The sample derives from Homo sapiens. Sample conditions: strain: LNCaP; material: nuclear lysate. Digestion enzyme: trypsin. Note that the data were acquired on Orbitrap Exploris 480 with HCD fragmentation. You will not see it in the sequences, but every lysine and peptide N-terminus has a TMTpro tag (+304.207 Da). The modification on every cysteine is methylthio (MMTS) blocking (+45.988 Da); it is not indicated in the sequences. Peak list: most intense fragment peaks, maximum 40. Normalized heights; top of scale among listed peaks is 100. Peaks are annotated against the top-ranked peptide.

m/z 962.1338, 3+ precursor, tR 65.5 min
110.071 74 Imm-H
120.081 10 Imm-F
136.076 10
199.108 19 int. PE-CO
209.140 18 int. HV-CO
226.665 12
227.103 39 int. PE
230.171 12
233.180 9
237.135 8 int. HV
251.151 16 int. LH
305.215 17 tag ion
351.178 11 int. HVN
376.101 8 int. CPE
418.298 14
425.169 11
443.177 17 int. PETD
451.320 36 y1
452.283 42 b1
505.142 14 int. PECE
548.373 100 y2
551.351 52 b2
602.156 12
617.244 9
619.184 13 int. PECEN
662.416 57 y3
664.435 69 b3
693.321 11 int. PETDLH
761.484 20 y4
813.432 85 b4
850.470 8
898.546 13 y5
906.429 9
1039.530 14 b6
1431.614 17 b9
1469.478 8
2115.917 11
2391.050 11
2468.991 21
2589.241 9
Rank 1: FVLCPECENPETDLHVNPK 99%
PTMs: only the fixed ones | Formula: C113[13C]14H200N26[15N]4O37S4 | Error: -4.5 ppm | Cleavages seen: 11 of 18 | Residues whose order the peaks leave open: P5-E6, C7-N9, P10-L14